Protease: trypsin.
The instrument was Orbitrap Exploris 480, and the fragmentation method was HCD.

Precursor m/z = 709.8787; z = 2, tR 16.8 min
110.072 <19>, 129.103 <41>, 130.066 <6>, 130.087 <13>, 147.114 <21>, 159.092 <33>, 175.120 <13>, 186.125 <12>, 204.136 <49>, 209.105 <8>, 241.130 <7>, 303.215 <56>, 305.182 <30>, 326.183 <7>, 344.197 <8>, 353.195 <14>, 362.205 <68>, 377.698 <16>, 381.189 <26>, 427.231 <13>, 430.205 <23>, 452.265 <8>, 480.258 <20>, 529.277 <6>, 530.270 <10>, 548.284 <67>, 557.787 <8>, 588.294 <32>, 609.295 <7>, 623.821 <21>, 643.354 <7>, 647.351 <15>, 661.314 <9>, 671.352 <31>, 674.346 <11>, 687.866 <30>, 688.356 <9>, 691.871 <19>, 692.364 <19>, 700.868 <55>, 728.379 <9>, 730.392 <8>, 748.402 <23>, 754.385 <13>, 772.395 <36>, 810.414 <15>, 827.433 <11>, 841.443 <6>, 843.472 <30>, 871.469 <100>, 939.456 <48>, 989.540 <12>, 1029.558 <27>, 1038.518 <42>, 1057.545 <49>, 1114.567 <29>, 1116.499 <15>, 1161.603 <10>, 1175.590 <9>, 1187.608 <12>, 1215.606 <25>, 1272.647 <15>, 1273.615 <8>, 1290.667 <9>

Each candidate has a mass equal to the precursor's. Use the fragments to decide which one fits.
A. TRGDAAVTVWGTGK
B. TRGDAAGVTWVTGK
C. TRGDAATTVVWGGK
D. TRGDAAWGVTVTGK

A: TRGDAAVTVWGTGK. For the b and y ions, the match counts are 19 for A, 11 for B, 7 for C and 10 for D.

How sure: 99%
Identified fragments:
871.469: b9
362.205: y4
548.284: y5
700.868: precursor-H2O++
204.136: y2
1057.545: b10
129.103: y1-H2O
772.395: b8
159.092: Imm-W
671.352: b7
305.182: y3
843.472: a9
1114.567: b11
1215.606: b12
430.205: b4
748.402: y7
147.114: y1
377.698: b8-H2O++
1272.647: b13
647.351: y6
130.087: y1-NH3
754.385: b8-H2O
427.231: b9-H2O++
186.125: y2-H2O
989.540: y10
530.270: y5-H2O
1161.603: y12
730.392: y7-H2O
344.197: y4-H2O
557.787: b11++
643.354: a7
241.130: b2-NH3
529.277: b10++